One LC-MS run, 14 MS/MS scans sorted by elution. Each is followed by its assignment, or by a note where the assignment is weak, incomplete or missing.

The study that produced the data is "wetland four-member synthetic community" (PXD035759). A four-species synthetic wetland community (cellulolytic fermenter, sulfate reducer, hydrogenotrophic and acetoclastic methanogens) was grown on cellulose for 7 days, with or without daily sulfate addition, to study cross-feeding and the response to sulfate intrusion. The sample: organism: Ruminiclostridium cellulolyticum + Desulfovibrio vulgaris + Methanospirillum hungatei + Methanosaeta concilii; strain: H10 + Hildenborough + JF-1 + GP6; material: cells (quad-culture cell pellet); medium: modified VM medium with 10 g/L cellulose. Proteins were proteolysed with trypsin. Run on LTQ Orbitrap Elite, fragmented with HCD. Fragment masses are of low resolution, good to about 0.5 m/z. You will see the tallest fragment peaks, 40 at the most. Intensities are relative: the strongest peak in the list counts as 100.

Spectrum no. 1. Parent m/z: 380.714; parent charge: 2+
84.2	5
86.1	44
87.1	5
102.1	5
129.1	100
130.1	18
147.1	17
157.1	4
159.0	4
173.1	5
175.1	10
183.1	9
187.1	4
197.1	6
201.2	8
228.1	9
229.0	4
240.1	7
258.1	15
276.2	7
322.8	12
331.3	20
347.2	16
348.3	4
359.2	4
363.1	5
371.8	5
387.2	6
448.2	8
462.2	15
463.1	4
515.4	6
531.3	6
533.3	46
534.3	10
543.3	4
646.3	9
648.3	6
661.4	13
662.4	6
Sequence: LNSGLEK (prob. 75%); else VSAEVGAK (prob. 10%)
What each peak is, assuming the first:
m/z 147.1: y1
m/z 276.2: y2
m/z 533.3: y5
m/z 228.1: b2
m/z 129.1: y1-H2O
m/z 515.4: y5-H2O
m/z 258.1: y2-H2O or y5-H2O++
m/z 371.8: precursor-H2O++
m/z 534.3: y5 iso1

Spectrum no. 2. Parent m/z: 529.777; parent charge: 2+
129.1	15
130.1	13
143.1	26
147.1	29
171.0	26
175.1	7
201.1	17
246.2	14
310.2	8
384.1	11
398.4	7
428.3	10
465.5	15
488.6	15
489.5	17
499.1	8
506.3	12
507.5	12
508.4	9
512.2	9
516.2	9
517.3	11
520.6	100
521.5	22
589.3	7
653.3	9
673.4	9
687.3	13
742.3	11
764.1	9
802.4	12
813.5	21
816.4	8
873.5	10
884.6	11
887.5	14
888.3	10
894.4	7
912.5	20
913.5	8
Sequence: ETERPEAVK (prob. 90%)
What each peak is:
m/z 147.1: y1
m/z 246.2: y2
m/z 465.5: y8++
m/z 516.2: b4
m/z 742.3: b6
m/z 813.5: b7
m/z 129.1: y1-H2O
m/z 428.3: y4-H2O
m/z 499.1: b4-NH3
m/z 398.4: b7-H2O++
m/z 894.4: b8-H2O
m/z 912.5: b8 or y8-NH3
m/z 520.6: precursor-H2O++

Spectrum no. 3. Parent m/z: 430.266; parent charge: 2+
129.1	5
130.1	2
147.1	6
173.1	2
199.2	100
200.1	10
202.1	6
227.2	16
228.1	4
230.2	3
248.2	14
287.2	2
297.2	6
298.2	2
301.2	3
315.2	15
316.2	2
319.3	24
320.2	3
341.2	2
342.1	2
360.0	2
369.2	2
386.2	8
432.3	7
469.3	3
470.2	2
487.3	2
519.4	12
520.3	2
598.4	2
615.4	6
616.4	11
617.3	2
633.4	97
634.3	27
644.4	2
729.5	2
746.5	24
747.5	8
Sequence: LIAATKDK (prob. 95%)
What each peak is:
m/z 147.1: y1
m/z 633.4: y6
m/z 746.5: y7
m/z 227.2: b2
m/z 369.2: b4
m/z 598.4: b6
m/z 129.1: y1-H2O
m/z 615.4: y6-H2O
m/z 616.4: y6-NH3
m/z 729.5: y7-NH3
m/z 199.2: a2
m/z 617.3: y6-NH3 iso1
m/z 634.3: y6 iso1
m/z 747.5: y7 iso1

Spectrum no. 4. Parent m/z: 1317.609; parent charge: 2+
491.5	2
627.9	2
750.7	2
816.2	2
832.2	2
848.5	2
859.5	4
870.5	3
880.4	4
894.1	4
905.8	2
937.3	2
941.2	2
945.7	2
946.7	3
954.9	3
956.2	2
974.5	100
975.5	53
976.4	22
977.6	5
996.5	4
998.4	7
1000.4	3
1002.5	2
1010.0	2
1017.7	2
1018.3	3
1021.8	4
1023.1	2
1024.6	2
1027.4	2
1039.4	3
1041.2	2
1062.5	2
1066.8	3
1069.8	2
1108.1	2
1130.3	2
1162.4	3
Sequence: unassigned

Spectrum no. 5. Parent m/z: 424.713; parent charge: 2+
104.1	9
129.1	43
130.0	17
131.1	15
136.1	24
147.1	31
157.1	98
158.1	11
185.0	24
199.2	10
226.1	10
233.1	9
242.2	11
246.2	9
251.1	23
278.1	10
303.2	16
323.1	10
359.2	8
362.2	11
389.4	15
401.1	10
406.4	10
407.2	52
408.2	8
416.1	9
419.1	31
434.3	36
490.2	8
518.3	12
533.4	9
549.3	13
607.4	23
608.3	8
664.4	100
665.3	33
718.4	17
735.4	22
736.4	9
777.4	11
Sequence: ALDDMGVK (prob. 99%)
What each peak is:
m/z 147.1: y1
m/z 246.2: y2
m/z 303.2: y3
m/z 434.3: y4
m/z 549.3: y5
m/z 664.4: y6
m/z 777.4: y7
m/z 389.4: y7++
m/z 129.1: y1-H2O
m/z 157.1: a2
m/z 104.1: imm M
m/z 665.3: y6 iso1

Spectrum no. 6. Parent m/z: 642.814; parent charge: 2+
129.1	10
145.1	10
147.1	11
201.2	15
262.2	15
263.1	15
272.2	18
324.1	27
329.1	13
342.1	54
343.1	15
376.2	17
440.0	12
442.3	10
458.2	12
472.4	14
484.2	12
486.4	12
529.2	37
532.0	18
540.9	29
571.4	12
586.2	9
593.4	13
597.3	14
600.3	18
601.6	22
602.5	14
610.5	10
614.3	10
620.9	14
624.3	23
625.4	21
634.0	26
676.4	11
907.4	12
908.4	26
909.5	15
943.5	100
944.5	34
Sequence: GFHPAGVEEVDK (prob. 90%)
What each peak is:
m/z 147.1: y1
m/z 262.2: y2
m/z 943.5: y9
m/z 540.9: y10++
m/z 614.3: y11++
m/z 342.1: b3
m/z 129.1: y1-H2O
m/z 324.1: b3-H2O
m/z 634.0: precursor-H2O++
m/z 944.5: y9 iso1

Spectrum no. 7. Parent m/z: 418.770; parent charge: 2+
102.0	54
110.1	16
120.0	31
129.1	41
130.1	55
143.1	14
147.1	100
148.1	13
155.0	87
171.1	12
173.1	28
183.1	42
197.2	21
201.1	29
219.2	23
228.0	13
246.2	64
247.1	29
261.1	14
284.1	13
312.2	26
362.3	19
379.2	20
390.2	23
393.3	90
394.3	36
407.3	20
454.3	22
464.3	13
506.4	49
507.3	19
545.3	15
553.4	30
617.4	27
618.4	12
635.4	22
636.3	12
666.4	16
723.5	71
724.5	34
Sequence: IGIVHGLK (prob. 90%)
What each peak is:
m/z 147.1: y1
m/z 454.3: y4
m/z 228.0: y4++
m/z 553.4: y5
m/z 666.4: y6
m/z 723.5: y7
m/z 362.3: y7++
m/z 171.1: b2
m/z 284.1: b3
m/z 129.1: y1-H2O
m/z 143.1: a2
m/z 110.1: imm H
m/z 724.5: y7 iso1

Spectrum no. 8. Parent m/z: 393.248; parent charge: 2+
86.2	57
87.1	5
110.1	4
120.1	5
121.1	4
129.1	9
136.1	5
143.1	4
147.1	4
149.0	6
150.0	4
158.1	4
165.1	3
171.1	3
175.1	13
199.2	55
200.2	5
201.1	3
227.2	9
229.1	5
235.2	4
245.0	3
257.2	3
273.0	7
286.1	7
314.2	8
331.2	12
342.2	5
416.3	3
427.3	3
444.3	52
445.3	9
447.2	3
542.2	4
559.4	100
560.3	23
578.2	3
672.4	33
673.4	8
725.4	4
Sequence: IIDLGVR (prob. 85%)
What each peak is:
m/z 175.1: y1
m/z 331.2: y3
m/z 444.3: y4
m/z 559.4: y5
m/z 672.4: y6
m/z 227.2: b2
m/z 342.2: b3
m/z 158.1: y1-NH3
m/z 257.2: y2-NH3
m/z 542.2: y5-NH3
m/z 199.2: a2
m/z 445.3: y4 iso1
m/z 560.3: y5 iso1
m/z 673.4: y6 iso1

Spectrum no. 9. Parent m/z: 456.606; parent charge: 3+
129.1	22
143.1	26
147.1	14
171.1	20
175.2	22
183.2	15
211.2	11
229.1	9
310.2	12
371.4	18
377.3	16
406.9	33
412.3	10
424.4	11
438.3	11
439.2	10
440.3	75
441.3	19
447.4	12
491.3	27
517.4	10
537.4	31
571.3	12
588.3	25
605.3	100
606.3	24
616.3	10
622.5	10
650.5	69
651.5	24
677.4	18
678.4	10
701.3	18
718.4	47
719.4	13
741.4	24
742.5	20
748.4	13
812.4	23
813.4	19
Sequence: KVIVPIINNSDR (prob. 99%)
What each peak is:
m/z 175.2: y1
m/z 377.3: y3
m/z 491.3: y4
m/z 605.3: y5
m/z 718.4: y6
m/z 171.1: b3++
m/z 440.3: b4
m/z 537.4: b5
m/z 650.5: b6
m/z 701.3: y6-NH3
m/z 211.2: b2-NH3
m/z 588.3: y5-NH3 or b11-H2O++
m/z 441.3: b4 iso1
m/z 606.3: y5 iso1
m/z 651.5: b6 iso1
m/z 719.4: y6 iso1

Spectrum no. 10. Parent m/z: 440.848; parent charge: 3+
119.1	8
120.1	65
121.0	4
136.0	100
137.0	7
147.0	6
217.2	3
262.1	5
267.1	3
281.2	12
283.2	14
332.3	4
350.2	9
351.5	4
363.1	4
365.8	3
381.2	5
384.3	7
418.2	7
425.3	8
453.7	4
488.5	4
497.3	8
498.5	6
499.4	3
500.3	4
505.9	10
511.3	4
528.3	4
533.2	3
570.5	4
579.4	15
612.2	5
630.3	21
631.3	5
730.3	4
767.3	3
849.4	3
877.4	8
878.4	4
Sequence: none found

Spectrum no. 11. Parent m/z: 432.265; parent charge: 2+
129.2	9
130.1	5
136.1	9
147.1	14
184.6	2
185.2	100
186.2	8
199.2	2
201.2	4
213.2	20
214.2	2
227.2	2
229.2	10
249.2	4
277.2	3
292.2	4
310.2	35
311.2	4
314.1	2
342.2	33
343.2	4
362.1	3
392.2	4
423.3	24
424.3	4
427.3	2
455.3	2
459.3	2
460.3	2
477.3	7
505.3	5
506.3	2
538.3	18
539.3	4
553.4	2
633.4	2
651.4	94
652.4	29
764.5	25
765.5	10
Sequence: VILDLYK (prob. 95%)
What each peak is:
m/z 147.1: y1
m/z 310.2: y2
m/z 538.3: y4
m/z 651.4: y5
m/z 764.5: y6
m/z 213.2: b2
m/z 129.2: y1-H2O
m/z 292.2: y2-H2O
m/z 633.4: y5-H2O
m/z 185.2: a2
m/z 136.1: imm Y
m/z 539.3: y4 iso1
m/z 652.4: y5 iso1
m/z 765.5: y6 iso1

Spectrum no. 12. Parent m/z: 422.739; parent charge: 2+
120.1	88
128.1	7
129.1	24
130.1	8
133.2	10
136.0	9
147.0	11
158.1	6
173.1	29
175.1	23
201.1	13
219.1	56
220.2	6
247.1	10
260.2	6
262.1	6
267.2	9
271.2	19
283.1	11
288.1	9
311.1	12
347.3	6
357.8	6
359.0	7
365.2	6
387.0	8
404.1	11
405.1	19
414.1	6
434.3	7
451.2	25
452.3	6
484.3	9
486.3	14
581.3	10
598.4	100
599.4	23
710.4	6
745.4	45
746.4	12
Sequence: no reliable match

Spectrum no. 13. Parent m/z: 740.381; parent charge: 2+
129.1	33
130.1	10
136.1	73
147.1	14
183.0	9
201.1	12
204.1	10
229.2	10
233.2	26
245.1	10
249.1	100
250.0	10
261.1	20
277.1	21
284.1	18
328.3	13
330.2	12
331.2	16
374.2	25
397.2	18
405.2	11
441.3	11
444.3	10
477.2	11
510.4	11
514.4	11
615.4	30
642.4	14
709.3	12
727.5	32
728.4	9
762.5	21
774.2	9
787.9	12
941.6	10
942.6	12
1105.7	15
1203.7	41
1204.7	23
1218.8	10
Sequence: YIDETMPWILAK (prob. 90%)
What each peak is:
m/z 147.1: y1
m/z 331.2: y3
m/z 444.3: y4
m/z 727.5: y6
m/z 1203.7: y10
m/z 277.1: b2
m/z 129.1: y1-H2O
m/z 201.1: y2-NH3
m/z 941.6: y8-H2O
m/z 942.6: y8-NH3
m/z 374.2: b3-H2O
m/z 249.1: a2
m/z 728.4: y6 iso1
m/z 1204.7: y10 iso1

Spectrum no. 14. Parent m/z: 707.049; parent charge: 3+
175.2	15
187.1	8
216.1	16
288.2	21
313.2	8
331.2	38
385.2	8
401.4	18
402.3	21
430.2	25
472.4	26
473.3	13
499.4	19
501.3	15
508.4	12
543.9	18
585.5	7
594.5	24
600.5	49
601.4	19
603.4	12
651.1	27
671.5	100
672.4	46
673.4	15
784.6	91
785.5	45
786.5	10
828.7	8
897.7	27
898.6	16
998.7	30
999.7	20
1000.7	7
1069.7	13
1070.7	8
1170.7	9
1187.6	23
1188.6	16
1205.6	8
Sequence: no peptide assigned